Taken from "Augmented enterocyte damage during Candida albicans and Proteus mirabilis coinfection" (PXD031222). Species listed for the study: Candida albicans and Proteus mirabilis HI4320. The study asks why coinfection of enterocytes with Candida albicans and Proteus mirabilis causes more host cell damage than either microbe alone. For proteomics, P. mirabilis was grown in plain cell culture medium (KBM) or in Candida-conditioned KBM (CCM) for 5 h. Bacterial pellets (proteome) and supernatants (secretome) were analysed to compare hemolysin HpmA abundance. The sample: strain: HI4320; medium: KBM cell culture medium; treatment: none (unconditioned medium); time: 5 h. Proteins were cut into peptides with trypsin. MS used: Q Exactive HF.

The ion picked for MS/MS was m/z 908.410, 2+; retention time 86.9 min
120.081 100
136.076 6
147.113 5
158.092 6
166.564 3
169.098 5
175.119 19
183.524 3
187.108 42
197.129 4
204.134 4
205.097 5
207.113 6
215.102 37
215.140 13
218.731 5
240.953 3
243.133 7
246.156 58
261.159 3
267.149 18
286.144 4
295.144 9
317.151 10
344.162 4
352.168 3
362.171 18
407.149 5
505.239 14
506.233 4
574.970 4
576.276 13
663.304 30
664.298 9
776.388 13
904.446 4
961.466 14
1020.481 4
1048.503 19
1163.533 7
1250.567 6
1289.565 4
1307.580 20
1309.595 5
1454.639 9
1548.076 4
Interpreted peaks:
mz,ion
175.119,y1 +R
246.156,y2 +A
505.239,y5 +GSD
576.276,y6 +A
663.304,y7 +S
776.388,y8 +L
904.446,y9 +Q
961.466,y10 +G
1048.503,y11 +S
1163.533,y12 +D
1250.567,y13 +S
1307.580,y14 +G
1454.639,y15 +F
215.102,b2 +DV
362.171,b3 +F
158.092,y1-NH3
1289.565,y14-H2O
344.162,b3-H2O
187.108,a2
205.097,internal-FG
267.149,internal-FF-CO
295.144,internal-FF
120.081,imm. F
Candidates:
1. DVFFGSDSGQLSAGSDAR (99%)
Elemental formula: C76H114N22O30; Monoisotopic mass: 1814.8071 Da; Protein match: Conjugal transfer protein (pilX4, B1VJ47); Protein's organism: Proteus mirabilis; Residues the ladder does not order: D1-V2, G14-D16